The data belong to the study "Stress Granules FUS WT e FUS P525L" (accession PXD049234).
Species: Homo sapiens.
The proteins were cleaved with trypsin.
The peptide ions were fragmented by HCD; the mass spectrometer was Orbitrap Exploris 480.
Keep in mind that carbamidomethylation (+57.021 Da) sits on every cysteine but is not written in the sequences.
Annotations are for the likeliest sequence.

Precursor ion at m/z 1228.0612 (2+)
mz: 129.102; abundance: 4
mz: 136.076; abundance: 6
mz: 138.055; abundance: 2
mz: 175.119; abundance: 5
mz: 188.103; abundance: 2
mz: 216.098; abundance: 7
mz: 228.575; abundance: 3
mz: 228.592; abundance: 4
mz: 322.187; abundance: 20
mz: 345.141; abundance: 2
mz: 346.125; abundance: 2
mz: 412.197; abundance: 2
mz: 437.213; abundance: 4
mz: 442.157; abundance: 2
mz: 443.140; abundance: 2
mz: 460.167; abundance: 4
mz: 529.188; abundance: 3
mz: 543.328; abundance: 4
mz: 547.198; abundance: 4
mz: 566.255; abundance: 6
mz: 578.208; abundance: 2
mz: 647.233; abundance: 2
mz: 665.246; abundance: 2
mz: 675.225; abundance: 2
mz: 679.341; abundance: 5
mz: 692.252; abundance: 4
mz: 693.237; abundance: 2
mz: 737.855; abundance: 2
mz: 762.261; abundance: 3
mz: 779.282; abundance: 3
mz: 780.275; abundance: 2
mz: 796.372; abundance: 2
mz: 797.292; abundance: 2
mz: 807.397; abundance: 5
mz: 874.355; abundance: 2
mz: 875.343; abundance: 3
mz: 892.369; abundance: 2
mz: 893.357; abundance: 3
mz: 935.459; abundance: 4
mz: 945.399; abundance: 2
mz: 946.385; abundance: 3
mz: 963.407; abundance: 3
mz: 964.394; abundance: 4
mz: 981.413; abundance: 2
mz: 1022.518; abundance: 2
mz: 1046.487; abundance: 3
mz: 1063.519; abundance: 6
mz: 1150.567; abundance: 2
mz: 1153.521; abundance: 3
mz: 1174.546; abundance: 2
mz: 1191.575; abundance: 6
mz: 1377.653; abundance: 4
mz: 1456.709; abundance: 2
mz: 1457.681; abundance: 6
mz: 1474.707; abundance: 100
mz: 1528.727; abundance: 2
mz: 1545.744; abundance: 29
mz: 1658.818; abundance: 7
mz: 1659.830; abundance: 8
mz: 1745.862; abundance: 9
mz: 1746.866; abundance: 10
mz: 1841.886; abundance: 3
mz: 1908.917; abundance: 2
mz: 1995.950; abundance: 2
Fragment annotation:
136.076: imm(Y)
175.119: y1
188.103: a2
216.098: b2
322.187: y2
345.141: b3
346.125: internal TED
412.197: internal PWQ
437.213: y3
442.157: b4-H2O
443.140: b4-NH3
460.167: b4
529.188: b5-H2O
547.198: b5
566.255: y4
679.341: y5
692.252: b6-H2O
693.237: b6-NH3
737.855: y11++
779.282: b7-H2O
780.275: b7-NH3
796.372: internal PWQQQQ
797.292: b7
807.397: y6
892.369: b8-H2O
893.357: b8-NH3
935.459: y7
963.407: b9-H2O
964.394: b9-NH3
981.413: b9
1046.487: y8-NH3
1063.519: y8
1174.546: y9-NH3
1191.575: y9
1377.653: y10
1456.709: y11-H2O
1457.681: y11-NH3
1474.707: y11
1528.727: y12-NH3
1545.744: y12
1658.818: y13
1659.830: y13 isotope
1745.862: y14
1746.866: y14 isotope
1908.917: y15
1995.950: y16
ID: NTEDSYSLAPWQQQQIEDFR
Confidence: 0.99
PTMs: none | Elemental formula: C107H155N29O38 | Calculated monoisotopic mass: 2454.1088 Da | Error: -0.4 ppm | Protein match: Centrosomal protein of 85 kDa-like (CEP85L, Q5SZL2) | Residues: 313-332 | Measured neutral mass: 2454.108 Da